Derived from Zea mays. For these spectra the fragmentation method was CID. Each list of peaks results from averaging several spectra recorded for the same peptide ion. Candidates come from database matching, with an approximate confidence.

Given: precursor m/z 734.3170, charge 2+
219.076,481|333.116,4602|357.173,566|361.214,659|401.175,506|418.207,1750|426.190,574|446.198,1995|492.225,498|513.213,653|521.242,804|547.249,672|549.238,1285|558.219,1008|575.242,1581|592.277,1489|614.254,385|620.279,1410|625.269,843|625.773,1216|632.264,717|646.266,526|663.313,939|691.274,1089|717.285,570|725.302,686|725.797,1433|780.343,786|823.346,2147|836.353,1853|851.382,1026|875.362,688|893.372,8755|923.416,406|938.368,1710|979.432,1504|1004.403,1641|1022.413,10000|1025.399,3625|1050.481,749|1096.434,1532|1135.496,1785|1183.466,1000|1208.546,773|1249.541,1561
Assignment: SMNIEGTDAGETDK - 0.99
Chemical formula: C57H94N16O27S; Theoretical neutral mass: 1466.6195 Da; Order not shown by the fragments: S1-M2, T7-D8, E11-K14
Ions assigned:
* 219.076 = b2
* 333.116 = b3
* 357.173 = int NIE
* 418.207 = a4
* 446.198 = b4
* 492.225 = y4
* 547.249 = a5
* 549.238 = y5
* 558.219 = b5-17
* 575.242 = b5
* 614.254 = b6-18
* 620.279 = y6
* 625.269 = y12^2
* 625.773 = y12^2 isotope
* 632.264 = b6
* 717.285 = y7-18
* 725.302 = prec-18^2
* 725.797 = prec-17^2
* 836.353 = y8
* 875.362 = y9-18
* 893.372 = y9
* 1004.403 = y10-18
* 1022.413 = y10
* 1135.496 = y11
* 1249.541 = y12